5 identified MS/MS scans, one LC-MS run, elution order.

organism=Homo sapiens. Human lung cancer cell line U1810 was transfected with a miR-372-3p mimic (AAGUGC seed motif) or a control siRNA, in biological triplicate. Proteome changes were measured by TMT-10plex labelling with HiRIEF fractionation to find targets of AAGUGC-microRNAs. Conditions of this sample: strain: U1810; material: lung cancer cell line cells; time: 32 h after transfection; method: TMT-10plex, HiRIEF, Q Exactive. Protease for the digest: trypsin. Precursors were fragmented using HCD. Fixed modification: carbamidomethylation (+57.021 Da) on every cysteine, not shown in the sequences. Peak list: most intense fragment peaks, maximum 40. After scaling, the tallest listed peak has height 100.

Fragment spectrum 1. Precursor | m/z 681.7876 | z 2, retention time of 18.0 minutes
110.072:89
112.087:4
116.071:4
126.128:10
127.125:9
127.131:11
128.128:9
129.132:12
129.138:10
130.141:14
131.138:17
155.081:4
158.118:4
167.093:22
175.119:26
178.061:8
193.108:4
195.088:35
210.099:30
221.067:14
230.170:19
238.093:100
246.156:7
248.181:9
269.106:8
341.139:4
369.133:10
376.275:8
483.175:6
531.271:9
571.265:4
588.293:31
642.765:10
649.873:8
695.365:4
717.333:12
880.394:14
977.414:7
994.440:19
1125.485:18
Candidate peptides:
1) (carb)-GHMNYEGPGMAR [99%]
PTMs: carbamylation on the N-terminus | Formula: C55H83N19O18S2 | Precursor mass error: +0.1 ppm | Bonds covered: 8 of 11
Annotation: 110.072 is imm. H; 112.087 is imm. R-NH3; 155.081 is internal GP; 175.119 is y1+; 210.099 is a2+; 238.093 is b2+; 246.156 is y2+; 269.106 is internal HM; 341.139 is a3+; 369.133 is b3+; 483.175 is b4+; 531.271 is y5+; 571.265 is y6-NH3+; 588.293 is y6+; 717.333 is y7+; 880.394 is y8+; 977.414 is y9-NH3+; 994.440 is y9+; 1125.485 is y10+

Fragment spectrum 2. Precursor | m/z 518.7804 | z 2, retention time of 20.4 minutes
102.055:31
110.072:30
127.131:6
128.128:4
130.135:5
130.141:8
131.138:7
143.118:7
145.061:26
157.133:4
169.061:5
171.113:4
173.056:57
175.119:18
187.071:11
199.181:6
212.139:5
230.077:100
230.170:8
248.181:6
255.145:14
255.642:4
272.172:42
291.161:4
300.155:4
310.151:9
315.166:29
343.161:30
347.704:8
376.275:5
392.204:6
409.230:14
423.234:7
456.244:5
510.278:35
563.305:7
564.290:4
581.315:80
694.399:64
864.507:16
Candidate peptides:
1) (carb)-EGLLATHPR [99%]
PTMs: carbamylation on the N-terminus | Formula: C44H73N15O14 | Precursor mass error: +0.1 ppm | Bonds covered: 8 of 8
Annotation: 102.055 is imm. E; 110.072 is imm. H; 143.118 is internal GL-CO; 145.061 is a1+; 171.113 is internal GL; 173.056 is b1+; 175.119 is y1+; 230.077 is b2+; 255.145 is y2-NH3+; 255.642 is y4++; 272.172 is y2+; 291.161 is y5++; 310.151 is internal ATH; 315.166 is a3+; 343.161 is b3+; 347.704 is y6++; 392.204 is y3-NH3+; 409.230 is y3+; 423.234 is internal LATH; 456.244 is b4+; 510.278 is y4+; 563.305 is y5-H2O+; 564.290 is y5-NH3+; 581.315 is y5+; 694.399 is y6+; 864.507 is y8+

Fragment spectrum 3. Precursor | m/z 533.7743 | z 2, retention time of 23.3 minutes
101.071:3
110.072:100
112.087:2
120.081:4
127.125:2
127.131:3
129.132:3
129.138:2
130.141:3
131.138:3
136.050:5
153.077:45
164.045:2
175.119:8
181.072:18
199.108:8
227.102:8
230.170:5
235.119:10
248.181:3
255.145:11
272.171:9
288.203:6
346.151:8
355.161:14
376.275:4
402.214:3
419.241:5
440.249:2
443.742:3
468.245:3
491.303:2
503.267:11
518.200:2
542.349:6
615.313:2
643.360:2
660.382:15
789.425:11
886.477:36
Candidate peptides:
1) (carb)-HPEQIFPR [99%]
PTMs: carbamylation on the N-terminus | Formula: C48H71N15O13 | Precursor mass error: -1.4 ppm | Bonds covered: 6 of 7
Annotation: 101.071 is imm. Q; 110.072 is imm. H; 112.087 is imm. R-NH3; 120.081 is imm. F; 153.077 is a1+; 175.119 is y1+; 181.072 is b1+; 199.108 is internal PE-CO; 227.102 is internal PE; 255.145 is y2-NH3+; 272.171 is y2+; 355.161 is internal PEQ; 402.214 is y3-NH3+; 419.241 is y3+; 443.742 is y7++; 468.245 is internal PEQI; 518.200 is b4-NH3+; 615.313 is internal PEQIF; 643.360 is y5-NH3+; 660.382 is y5+; 789.425 is y6+; 886.477 is y7+

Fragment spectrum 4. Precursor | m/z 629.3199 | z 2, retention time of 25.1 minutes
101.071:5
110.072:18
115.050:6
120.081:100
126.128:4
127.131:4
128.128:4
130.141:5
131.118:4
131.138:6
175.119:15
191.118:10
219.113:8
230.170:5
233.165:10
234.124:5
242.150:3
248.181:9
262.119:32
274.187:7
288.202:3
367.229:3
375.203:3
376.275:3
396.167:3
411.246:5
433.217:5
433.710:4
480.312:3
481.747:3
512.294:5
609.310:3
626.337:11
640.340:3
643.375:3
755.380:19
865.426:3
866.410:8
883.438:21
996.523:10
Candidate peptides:
1) (carb)-AFLQENTHVR [99%]
PTMs: carbamylation on the N-terminus | Formula: C54H84N18O17 | Precursor mass error: -0.7 ppm | Bonds covered: 9 of 9
Annotation: 101.071 is imm. Q; 110.072 is imm. H; 115.050 is b1+; 120.081 is imm. F; 175.119 is y1+; 234.124 is a2+; 242.150 is internal LQ; 262.119 is b2+; 274.187 is y2+; 375.203 is b3+; 411.246 is y3+; 433.217 is y7-H2O++; 433.710 is y7-NH3++; 512.294 is y4+; 609.310 is y5-NH3+; 626.337 is y5+; 755.380 is y6+; 865.426 is y7-H2O+; 866.410 is y7-NH3+; 883.438 is y7+; 996.523 is y8+

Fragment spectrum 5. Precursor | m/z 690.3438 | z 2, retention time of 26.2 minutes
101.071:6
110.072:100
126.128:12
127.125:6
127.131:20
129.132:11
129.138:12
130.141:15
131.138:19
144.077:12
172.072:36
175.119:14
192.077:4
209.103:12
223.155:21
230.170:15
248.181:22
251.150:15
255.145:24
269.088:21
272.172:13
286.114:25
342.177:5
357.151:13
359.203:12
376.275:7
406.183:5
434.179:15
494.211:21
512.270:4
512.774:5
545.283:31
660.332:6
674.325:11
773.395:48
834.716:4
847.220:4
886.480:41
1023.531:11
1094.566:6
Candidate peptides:
1) (carb)-QNAHIVEWSPR [99%]
PTMs: carbamylation on the N-terminus | Formula: C60H90N20O18 | Precursor mass error: -0.8 ppm | Bonds covered: 10 of 10
Annotation: 101.071 is imm. Q; 110.072 is imm. H; 144.077 is a1+; 172.072 is b1+; 175.119 is y1+; 209.103 is internal AH; 223.155 is internal HI-CO; 251.150 is internal HI; 255.145 is y2-NH3+; 269.088 is b2-NH3+; 272.172 is y2+; 286.114 is b2+; 342.177 is y3-NH3+; 357.151 is b3+; 359.203 is y3+; 494.211 is b4+; 512.270 is y8++; 512.774 is y8++ iso1; 545.283 is y4+; 674.325 is y5+; 773.395 is y6+; 886.480 is y7+; 1023.531 is y8+; 1094.566 is y9+